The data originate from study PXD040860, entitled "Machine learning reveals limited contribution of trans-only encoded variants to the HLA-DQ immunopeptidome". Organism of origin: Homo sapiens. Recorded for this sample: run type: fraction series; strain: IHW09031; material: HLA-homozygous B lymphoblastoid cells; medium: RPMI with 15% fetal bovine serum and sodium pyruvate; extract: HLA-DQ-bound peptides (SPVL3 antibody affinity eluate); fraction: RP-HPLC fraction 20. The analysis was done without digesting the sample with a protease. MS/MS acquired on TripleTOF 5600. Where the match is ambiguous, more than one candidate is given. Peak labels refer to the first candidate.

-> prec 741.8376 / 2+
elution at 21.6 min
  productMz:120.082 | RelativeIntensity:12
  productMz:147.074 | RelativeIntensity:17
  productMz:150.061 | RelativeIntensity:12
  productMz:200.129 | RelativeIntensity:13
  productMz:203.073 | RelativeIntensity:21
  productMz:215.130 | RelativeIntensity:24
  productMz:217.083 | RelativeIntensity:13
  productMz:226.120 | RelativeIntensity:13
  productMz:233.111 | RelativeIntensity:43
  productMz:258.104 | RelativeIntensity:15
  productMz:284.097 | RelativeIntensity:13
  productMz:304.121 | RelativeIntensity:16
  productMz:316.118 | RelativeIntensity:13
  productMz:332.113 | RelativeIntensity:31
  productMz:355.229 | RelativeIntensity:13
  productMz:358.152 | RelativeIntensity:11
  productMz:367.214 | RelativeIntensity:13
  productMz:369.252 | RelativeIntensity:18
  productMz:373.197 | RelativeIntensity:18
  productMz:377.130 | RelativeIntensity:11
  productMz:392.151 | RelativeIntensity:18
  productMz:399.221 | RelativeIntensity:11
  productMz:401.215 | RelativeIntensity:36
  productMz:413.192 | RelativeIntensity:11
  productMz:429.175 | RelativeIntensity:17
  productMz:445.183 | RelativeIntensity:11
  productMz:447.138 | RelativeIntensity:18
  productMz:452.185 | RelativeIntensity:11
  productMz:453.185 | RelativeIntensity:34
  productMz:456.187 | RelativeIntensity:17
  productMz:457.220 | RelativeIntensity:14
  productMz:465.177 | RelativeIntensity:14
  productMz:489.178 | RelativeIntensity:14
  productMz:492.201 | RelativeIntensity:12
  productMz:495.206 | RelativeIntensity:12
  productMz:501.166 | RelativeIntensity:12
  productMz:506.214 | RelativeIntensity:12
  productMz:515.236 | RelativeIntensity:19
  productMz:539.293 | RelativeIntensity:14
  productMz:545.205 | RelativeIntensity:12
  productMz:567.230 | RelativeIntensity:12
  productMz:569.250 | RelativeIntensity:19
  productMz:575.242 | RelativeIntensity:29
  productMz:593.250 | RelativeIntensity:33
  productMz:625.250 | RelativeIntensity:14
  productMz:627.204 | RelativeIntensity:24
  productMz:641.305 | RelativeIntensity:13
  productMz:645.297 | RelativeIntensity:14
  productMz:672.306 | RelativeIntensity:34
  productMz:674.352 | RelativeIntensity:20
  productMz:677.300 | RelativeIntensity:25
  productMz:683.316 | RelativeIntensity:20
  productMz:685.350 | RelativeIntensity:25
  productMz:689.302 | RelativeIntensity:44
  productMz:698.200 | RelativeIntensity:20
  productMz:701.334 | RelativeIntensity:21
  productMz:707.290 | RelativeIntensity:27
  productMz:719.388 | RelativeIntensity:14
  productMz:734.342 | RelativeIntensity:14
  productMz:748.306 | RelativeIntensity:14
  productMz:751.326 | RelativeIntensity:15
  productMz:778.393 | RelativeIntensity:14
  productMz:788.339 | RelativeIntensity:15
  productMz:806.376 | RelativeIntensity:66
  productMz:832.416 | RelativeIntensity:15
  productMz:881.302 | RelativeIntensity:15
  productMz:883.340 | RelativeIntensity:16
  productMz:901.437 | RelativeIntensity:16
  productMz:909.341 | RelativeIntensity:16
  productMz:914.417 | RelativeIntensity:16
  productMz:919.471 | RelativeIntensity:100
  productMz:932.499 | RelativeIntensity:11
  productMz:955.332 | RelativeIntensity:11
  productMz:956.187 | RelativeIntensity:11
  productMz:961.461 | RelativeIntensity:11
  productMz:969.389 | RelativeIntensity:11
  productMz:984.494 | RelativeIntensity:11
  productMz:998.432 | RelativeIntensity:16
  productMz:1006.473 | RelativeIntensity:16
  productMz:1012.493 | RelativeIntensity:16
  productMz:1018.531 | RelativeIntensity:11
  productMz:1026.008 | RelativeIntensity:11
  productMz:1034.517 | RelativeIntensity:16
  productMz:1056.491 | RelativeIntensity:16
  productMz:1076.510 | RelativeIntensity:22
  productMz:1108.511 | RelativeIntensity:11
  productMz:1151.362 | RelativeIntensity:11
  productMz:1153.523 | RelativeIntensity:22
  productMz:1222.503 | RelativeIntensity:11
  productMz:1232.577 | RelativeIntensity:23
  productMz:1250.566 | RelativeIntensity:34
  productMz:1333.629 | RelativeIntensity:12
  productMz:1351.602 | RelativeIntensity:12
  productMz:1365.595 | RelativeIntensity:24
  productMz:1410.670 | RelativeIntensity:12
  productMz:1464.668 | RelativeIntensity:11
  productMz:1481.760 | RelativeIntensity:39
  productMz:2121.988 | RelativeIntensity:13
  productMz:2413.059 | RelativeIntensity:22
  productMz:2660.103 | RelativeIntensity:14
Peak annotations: 233.111 (y2 +DV) | 677.300 (y6) | 1018.531 (y9 +KNV) | 203.073 (b2 +DS) | 465.177 (b4 +FD) | 593.250 (b5 +K) | 707.290 (b6 +N) | 806.376 (b7 +V) | 919.471 (b8 +L) | 1034.517 (b9 +D) | 1250.566 (b11 +SE) | 1365.595 (b12 +D) | 683.316 (b12++) | 332.113 (b3-H2O) | 447.138 (b4-H2O) | 575.242 (b5-H2O) | 689.302 (b6-H2O) | 788.339 (b7-H2O) | 901.437 (b8-H2O) | 1232.577 (b11-H2O) | 120.082 (imm. F)
Candidates, best first:
#1 DSFDKNVLDSEDV: near certain, 99%
Modifications: none | Elemental formula: C62H95N15O27 | Matched intensity: 33% | Bonds covered: 9 of 12 | Organism: Homo sapiens